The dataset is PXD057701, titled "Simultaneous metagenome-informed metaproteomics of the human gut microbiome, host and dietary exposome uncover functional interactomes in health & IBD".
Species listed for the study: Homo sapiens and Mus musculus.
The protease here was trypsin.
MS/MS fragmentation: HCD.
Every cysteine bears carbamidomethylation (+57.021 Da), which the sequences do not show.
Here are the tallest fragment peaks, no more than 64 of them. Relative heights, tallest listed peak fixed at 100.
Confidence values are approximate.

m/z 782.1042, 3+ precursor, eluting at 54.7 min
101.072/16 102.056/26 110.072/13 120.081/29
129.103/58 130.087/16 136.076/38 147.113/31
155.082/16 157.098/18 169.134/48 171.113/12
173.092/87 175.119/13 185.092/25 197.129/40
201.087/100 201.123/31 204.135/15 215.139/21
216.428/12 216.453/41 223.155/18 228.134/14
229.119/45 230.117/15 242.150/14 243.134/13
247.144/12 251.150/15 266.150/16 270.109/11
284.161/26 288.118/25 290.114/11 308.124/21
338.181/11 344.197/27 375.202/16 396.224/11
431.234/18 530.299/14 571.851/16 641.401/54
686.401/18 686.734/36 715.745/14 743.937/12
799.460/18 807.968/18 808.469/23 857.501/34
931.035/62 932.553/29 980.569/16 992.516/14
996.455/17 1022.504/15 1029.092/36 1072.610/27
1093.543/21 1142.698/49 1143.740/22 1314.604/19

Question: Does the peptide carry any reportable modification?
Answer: No reportable modification.

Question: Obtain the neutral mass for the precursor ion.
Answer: With 1.00728 as the proton mass, (m/z − 1.00728) × 3 = 2343.291 Da.

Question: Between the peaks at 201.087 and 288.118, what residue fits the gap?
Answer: Peak-to-peak difference 87.031; matches serine (S), residue mass 87.032.

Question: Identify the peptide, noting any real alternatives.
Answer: AESPVFVQTDKPIYKPGQIVK (firm, 99%)

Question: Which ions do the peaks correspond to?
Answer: 147.11 y1, 641.40 y6, 932.55 y8, 1142.70 y10, 571.85 y10^2, 743.94 y13^2, 807.97 y14^2, 857.50 y15^2, 931.04 y16^2, 980.57 y17^2, 1029.09 y18^2, 686.40 y18^3, 1072.61 y19^2, 201.09 b2, 288.12 b3, 129.10 y1-18, 130.09 y1-17, 799.46 y14-17^2, 270.11 b3-18, 173.09 a2, 155.08 int. PG, 157.10 int. SP-28, 169.13 int. PV-28, 185.09 int. SP, 197.13 int. PV, 228.13 int. VQ, 242.15 int. QI, 247.14 int. VF, 266.15 int. SPV-18, 284.16 int. SPV, 344.20 int. PVF, 375.20 int. FVQ, 396.22 int. PGQI, 101.07 imm. Q, 102.06 imm. E, 120.08 imm. F, 136.08 imm. Y, 686.73 y18^3+i, 808.47 y14^2+i